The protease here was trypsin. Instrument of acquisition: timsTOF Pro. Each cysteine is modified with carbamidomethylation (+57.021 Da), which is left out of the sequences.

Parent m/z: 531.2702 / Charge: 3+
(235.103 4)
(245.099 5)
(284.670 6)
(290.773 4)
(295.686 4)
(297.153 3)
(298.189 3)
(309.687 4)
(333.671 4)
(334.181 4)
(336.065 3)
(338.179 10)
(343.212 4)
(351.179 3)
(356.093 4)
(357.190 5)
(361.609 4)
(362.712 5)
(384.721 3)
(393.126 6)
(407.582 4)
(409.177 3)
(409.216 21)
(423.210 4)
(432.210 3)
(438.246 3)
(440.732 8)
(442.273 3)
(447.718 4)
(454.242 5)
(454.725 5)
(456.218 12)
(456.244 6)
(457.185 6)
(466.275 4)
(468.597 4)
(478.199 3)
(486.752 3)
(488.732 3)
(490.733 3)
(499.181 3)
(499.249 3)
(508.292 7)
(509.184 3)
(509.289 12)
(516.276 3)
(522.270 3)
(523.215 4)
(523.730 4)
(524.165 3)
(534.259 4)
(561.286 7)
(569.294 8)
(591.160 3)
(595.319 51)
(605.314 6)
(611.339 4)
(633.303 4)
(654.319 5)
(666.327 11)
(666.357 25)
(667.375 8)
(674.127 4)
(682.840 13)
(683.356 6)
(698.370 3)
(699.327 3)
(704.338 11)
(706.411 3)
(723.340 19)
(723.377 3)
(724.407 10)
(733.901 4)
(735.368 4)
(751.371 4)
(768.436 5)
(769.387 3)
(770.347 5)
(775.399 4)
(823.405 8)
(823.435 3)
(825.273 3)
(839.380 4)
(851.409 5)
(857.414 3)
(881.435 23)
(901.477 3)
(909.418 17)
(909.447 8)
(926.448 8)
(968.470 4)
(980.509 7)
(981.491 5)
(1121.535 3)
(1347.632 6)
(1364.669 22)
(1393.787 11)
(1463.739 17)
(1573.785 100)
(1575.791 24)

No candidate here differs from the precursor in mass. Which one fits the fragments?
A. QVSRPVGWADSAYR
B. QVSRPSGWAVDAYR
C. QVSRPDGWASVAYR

C, which is QVSRPDGWASVAYR. In terms of matched b and y ions, the counts are 9 for A, 6 for B and 13 for C.

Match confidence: firm
Explained peaks: y2 (338.179); y3 (409.216); y4 (508.292); y5 (595.319); y6 (666.357); y8 (909.447); y10 (1121.535); y12 (1364.669); y12²⁺ (682.840); y13 (1463.739); b6 (683.356); b8 (926.448); b9²⁺ (499.249); y12-NH3 (1347.632); y13-H2O²⁺ (723.377); b3-H2O (297.153); b4-NH3 (454.242); b6-NH3 (666.327); b7-NH3 (723.340); b8-NH3 (909.418); b8-H2O²⁺ (454.725); b9-NH3²⁺ (490.733); int(SRPD) (456.218)